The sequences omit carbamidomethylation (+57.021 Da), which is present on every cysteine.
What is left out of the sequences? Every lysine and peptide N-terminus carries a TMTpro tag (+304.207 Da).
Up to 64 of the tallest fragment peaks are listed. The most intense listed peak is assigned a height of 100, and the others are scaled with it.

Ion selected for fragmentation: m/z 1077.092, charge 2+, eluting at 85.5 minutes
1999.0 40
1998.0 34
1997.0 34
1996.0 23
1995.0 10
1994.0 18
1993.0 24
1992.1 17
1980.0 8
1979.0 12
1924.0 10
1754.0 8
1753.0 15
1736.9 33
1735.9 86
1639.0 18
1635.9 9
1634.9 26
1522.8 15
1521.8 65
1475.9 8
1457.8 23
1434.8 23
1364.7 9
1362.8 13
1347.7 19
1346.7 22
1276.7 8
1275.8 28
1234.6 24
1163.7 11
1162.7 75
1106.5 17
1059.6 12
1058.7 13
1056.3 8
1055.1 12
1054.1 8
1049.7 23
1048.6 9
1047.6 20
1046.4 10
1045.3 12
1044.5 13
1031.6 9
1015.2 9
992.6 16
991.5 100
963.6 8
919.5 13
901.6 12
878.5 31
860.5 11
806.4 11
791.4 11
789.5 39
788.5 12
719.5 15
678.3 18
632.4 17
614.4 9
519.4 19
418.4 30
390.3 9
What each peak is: 678.3 y5 | 791.4 y6 +I | 878.5 y7 +S | 991.5 y8 +L | 1106.5 y9 +D | 1234.6 y10 +Q | 1347.7 y11 +L | 1434.8 y12 +S | 1521.8 y13 +S | 1634.9 y14 +I | 1735.9 y15 +T | 418.4 b1 +I | 519.4 b2 +T | 632.4 b3 +I | 719.5 b4 +S | 806.4 b5 +S | 919.5 b6 +L | 1047.6 b7 +Q | 1162.7 b8 +D | 1275.8 b9 +L | 1362.8 b10 +S | 1475.9 b11 +I | 1639.0 b12 +Y | 1753.0 b13 +N | 1979.0 b15 +PE | 860.5 y7-18 | 614.4 b3-18 | 788.5 b5-18 | 901.6 b6-18 | 1457.8 b11-18 | 390.3 a1 | 992.6 y8 iso1 | 1048.6 b7 iso1 | 1163.7 b8 iso1 | 1276.7 b9 iso1 | 1522.8 y13 iso1 | 1635.9 y14 iso1 | 1736.9 y15 iso1 | 1754.0 b13 iso1 | 1980.0 b15 iso1
First choice: ITISSLQDLSIYNPER (high, 99%)
Mods: only the fixed ones; Calculated mass: 2152.1700 Da; Explained intensity: 69%; Cleavages seen: 14 of 15; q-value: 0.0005; From protein: Insulin-like growth factor 2 mRNA-binding protein 2 (IGF2BP2, Q9Y6M1); Position in protein: 308-323; Observed mass: 2152.169 Da

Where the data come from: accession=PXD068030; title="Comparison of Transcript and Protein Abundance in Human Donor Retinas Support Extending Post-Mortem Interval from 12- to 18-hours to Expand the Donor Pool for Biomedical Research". Sample origin: Homo sapiens. Sample conditions: material: retina (macular punch inferior to fovea); mixed in multiplex: post-mortem interval 12 h and 18 h, 7 donors; fraction: high pH fraction 30% acetonitrile. Enzymatic digestion was performed using trypsin. Fragmentation: CID; instrument: Orbitrap Eclipse. MS2 resolution: low (0.5 m/z tolerance).